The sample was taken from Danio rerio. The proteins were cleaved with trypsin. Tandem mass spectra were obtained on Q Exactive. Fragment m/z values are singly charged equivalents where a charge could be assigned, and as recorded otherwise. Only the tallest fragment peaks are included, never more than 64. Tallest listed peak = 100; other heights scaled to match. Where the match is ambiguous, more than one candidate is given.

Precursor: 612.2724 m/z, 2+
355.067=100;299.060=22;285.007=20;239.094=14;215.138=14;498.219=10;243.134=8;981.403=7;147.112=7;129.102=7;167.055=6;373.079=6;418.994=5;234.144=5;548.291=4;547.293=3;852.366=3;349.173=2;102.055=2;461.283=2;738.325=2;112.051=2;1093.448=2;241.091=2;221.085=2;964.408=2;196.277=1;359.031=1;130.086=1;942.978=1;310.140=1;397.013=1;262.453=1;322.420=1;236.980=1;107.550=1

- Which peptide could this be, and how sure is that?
  LEENSTNSDSK [firm]

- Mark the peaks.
  E immonium	102.055
y1-H2O	129.102
y1-NH3	130.086
y1	147.112
a2	215.138
y2	234.144
b2	243.134
y3	349.173
y7	738.325
y8	852.366
y9	981.403

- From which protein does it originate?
  Ran-binding protein 3 (ranbp3b, Q6PCR4), residues 226 to 236.

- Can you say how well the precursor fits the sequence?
  Using the theoretical m/z of 612.2729, one obtains an error of -0.9 ppm.

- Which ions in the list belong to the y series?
  y1, y2, y3, y7, y8 and y9.